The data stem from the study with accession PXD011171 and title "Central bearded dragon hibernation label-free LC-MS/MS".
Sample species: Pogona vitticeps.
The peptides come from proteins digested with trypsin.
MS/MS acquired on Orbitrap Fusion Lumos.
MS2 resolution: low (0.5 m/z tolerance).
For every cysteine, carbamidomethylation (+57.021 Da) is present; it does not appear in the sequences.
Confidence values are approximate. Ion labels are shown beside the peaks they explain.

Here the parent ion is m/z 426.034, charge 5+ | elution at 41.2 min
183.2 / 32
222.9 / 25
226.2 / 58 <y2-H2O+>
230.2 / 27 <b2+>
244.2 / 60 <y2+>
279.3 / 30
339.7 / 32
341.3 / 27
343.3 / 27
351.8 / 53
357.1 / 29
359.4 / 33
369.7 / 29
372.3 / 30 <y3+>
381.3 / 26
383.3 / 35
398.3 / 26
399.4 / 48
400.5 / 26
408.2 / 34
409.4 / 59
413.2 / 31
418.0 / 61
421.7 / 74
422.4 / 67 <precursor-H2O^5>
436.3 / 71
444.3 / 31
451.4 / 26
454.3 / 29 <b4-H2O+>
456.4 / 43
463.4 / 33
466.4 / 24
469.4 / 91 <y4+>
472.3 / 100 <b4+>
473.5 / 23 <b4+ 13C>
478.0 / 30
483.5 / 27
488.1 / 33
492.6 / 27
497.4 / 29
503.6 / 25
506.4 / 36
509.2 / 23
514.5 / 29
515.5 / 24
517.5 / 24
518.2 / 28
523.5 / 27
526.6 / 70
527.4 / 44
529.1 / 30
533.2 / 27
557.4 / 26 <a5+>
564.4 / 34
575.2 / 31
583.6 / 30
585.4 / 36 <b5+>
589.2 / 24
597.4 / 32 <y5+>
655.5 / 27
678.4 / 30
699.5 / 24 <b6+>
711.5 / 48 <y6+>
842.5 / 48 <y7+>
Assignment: TKELINTCNPIMNKPKPK (prob. 99%)
Modified residues: only the fixed ones
Molecular formula: C92H160N26O27S2
Calculated monoisotopic mass: 2125.1388 Da
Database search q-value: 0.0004
Observed mass: 2125.134 Da
Order taken from the database: T1-K2, E3-L4, T7-I11, P17-K18